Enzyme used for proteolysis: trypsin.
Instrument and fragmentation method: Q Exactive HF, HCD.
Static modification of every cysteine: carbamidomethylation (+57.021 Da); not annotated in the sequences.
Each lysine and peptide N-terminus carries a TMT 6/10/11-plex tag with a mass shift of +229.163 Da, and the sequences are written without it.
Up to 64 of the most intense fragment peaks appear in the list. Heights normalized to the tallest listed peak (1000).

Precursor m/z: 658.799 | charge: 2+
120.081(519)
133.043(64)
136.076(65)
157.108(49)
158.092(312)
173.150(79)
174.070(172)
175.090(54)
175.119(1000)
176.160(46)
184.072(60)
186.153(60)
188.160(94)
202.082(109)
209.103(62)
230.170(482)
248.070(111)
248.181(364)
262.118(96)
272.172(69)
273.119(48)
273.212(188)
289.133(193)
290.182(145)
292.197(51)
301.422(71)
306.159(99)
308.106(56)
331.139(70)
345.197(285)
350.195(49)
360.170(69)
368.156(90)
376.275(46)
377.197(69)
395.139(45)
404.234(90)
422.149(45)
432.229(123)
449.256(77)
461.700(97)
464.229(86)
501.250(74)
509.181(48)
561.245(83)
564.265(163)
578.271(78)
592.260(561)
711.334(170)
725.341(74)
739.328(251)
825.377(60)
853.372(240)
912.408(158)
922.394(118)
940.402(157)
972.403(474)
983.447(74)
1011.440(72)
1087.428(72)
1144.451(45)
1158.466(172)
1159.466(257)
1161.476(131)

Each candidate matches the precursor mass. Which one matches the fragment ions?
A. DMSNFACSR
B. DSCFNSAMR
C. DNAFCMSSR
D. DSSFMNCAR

B

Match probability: 99%
Fragment assignments: 120.08 [F immonium], 133.04 [C(cam) immonium], 157.11 [y1-H2O], 158.09 [y1-NH3], 175.12 [y1], 184.07 [NS-H2O internal], 202.08 [NS internal], 230.17 [whole tag], 248.07 [SC internal], 262.12 [FN internal], 273.12 [NSA internal], 289.13 [y2-NH3], 306.16 [y2], 308.11 [CF internal], 345.20 [b1], 360.17 [y3-NH3], 377.20 [y3], 395.14 [SCF internal], 404.23 [a2], 422.15 [CFN internal], 432.23 [b2], 464.23 [y4], 509.18 [SCFN internal], 561.25 [y5-NH3], 564.27 [a3], 578.27 [y5], 592.26 [b3], 711.33 [a4], 725.34 [y6], 739.33 [b4], 825.38 [a5], 853.37 [b5], 912.41 [a6], 922.39 [b6-H2O], 940.40 [b6], 972.40 [y8], 983.45 [a7], 1011.44 [b7]